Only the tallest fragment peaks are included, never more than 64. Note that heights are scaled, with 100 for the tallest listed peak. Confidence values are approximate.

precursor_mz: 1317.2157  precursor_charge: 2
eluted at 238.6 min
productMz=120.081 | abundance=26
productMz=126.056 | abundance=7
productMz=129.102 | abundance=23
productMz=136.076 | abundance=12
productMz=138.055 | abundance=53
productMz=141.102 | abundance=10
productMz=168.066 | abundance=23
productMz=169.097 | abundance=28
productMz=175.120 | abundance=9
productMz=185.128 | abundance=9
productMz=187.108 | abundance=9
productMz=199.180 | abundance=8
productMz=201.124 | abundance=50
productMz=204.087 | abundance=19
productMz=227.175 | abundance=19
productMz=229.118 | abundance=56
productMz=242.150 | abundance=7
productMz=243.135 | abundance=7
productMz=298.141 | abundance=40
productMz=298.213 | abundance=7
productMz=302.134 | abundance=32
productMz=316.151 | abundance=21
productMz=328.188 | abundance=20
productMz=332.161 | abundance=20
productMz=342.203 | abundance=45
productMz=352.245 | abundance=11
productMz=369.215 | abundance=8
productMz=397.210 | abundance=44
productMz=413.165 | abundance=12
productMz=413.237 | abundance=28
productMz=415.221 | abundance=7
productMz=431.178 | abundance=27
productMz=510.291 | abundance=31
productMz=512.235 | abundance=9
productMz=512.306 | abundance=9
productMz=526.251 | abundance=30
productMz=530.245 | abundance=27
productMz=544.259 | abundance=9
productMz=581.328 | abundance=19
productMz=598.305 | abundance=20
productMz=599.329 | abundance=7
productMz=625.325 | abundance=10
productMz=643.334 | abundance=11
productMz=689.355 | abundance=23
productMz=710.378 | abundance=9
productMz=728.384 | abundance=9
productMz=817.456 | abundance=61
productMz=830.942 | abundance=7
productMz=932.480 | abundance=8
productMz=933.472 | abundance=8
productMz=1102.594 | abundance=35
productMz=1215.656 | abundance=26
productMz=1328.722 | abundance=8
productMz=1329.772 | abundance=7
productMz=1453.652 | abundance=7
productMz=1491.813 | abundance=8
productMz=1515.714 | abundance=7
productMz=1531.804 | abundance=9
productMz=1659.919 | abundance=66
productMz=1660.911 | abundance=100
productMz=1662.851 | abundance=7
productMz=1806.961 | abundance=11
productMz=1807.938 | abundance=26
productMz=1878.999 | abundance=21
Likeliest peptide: VESVDLLAFPAYLLGIDSGRLQEK (very strong)
Mods: none | Calculated monoisotopic mass: 2632.4112 Da | Intensity explained: 62% | Bond coverage: 12 of 23 | Neutral mass: 2632.417 Da | Order taken from the database: V1-E2, L7-A8, P10-A11, Y12-L13, G15-I16, S18-K24
Peak labels:
* 120.081 = immonium F
* 129.102 = y1-H2O+
* 136.076 = immonium Y
* 201.124 = a2+
* 229.118 = b2+
* 298.141 = b3-H2O+
* 298.213 = int. LLA
* 302.134 = int. SVD
* 316.151 = b3+
* 328.188 = int. VDL
* 332.161 = int. PAY
* 342.203 = int. DLL
* 397.210 = b4-H2O+
* 413.237 = int. DLLA
* 415.221 = b4+
* 431.178 = int. ESVD
* 512.235 = b5-H2O+
* 530.245 = b5+
* 625.325 = b6-H2O+
* 643.334 = b6+
* 817.456 = y7+
* 932.480 = y8+
* 1102.594 = y10+
* 1215.656 = y11+
* 1491.813 = y13+
* 1659.919 = y15+
* 1660.911 = y15+ isotope
* 1806.961 = y16+

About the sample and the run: Sample from Homo sapiens. Conditions of this sample: material: peripheral blood mononuclear cells; treatment: untreated control; extract: cytoplasmic proteins; method: LC-MS/MS, Q Exactive. The protease here was trypsin. MS2 fragmentation method: HCD.